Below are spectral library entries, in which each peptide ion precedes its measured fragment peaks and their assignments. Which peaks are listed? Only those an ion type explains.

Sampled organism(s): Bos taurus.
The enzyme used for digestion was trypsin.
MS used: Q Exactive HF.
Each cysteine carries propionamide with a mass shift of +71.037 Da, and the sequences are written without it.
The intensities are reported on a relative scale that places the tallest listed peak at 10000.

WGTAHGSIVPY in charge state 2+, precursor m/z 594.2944
86.0968	1780 immonium L/I
110.0716	435 immonium H
136.0753	411 immonium Y
159.0916	260 immonium W
182.0813	141 y1
197.1286	147 internal VP
201.1227	131 internal SI
279.1338	10000 y2
345.1569	104 b3
349.1554	119 b7 2+
395.2018	106 internal HGSI
525.2540	158 a5
553.2501	372 b5
610.2770	108 b6
679.2965	212 b7-H2O
697.3026	348 b7
782.3978	420 a8
792.3776	658 b8-H2O
810.3875	1136 b8
881.4641	383 a9
891.4419	426 b9-H2O
909.4578	1733 b9
Conf.: 0.99

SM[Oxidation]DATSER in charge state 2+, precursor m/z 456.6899
74.0602	415 immonium T
171.0766	3621 b2-CH4SO
175.1189	2340 y1
235.0741	3022 b2
286.1045	912 b3-CH4SO
304.1579	544 y2
350.0996	1810 b3
381.1721	1114 y7-CH4SO 2+
391.1917	1573 y3
413.1720	668 y7 2+
424.6898	4921 prec-CH4SO 2+
492.2390	3801 y4
563.2797	3570 y5
660.2950	704 y6-H2O
678.3044	10000 y6
Conf.: 0.99

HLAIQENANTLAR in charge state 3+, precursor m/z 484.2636
101.0712	4475 immonium Q
102.0552	2773 immonium E
110.0714	4592 immonium H
158.0924	1166 y1-NH3
175.1187	4033 y1
186.0869	729 internal NA
223.1553	2749 a2
229.1291	785 y2-NH3
246.1554	3904 y2
251.1504	7207 b2
258.1083	848 internal QE
282.1696	1132 b5 2+
304.1769	2996 b3-H2O
322.1875	5732 b3
359.2406	3508 y3
407.2780	1730 a4
435.2711	10000 b4
439.2283	1471 b8 2+
460.2863	4568 y4
556.3173	876 y5-H2O
557.3037	1998 y5-NH3
563.3317	3564 b5
574.3295	7129 y5
628.3392	955 y6-NH3
645.3670	4333 y6
692.3750	2421 b6
742.3815	1654 y7-NH3
759.4069	2935 y7
806.4135	1523 b7
871.4274	943 y8-NH3
888.4517	1481 y8
Conf.: 0.99

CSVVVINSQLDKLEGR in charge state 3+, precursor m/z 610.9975
147.0581	4626 a1
169.0968	2593 internal SV-H2O
171.1493	4480 internal VV-CO
175.1192	2118 y1
187.1073	1283 internal SV
199.1435	7852 internal VV
232.1393	3765 y2
234.0903	4780 a2
244.0747	3899 b2-H2O
262.0861	4905 b2
298.2111	2427 internal VVV
343.1425	9316 b3-H2O
361.1473	5986 b3
460.2210	1533 b4
474.2642	1731 y4
523.2852	1371 y9 2+
580.3093	5576 y10 2+
602.3584	3955 y5
628.3393	1429 y11-NH3 2+
636.8486	8862 y11 2+
686.3832	8101 y12 2+
686.8826	8525 y12 2+ iso1
717.3857	3330 y6
735.9178	10000 y13 2+
785.4453	3936 y14 2+
830.4733	3594 y7
958.5320	1776 y8
1045.5621	4797 y9
1142.5741	1571 y10-NH3
1159.6005	7573 y10
1272.7080	4375 y11
1371.7693	1190 y12
Conf.: 0.99